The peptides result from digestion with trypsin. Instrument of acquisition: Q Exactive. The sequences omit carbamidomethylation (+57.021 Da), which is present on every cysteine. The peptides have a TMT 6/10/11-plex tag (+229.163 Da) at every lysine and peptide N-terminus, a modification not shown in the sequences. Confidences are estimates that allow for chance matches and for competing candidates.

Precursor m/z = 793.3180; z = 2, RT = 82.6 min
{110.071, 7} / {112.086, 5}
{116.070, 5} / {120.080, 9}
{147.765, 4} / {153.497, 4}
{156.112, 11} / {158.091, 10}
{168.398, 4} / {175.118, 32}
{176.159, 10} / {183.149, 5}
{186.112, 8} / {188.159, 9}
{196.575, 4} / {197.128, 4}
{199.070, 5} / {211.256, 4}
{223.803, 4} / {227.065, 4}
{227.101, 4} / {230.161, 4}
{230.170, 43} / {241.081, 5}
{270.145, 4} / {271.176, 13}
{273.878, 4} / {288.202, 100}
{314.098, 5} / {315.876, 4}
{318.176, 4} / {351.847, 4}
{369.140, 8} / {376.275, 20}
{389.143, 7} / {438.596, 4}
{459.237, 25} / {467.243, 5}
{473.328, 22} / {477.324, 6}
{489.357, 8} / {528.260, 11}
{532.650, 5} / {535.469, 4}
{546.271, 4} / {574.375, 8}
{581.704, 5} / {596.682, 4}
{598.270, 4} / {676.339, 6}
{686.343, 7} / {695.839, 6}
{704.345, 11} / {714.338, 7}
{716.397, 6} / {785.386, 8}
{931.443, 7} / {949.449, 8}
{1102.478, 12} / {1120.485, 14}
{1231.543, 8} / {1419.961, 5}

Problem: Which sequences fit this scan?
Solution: NDS[Phospho]WGS[Phospho]FDLR
Match confidence: firm, 99%
Alternative assignments: n/a

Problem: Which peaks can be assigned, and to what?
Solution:
ion	m/z
y(1)	175.118
y(2)	288.202
b(2)	459.237
y(1)-17	158.091
y(2)-17	271.176
y(6)-98	676.339
b(3)-98	528.260
b(4)-98	714.338
R-17 immonium	112.086
F immonium	120.080
intact tag	230.170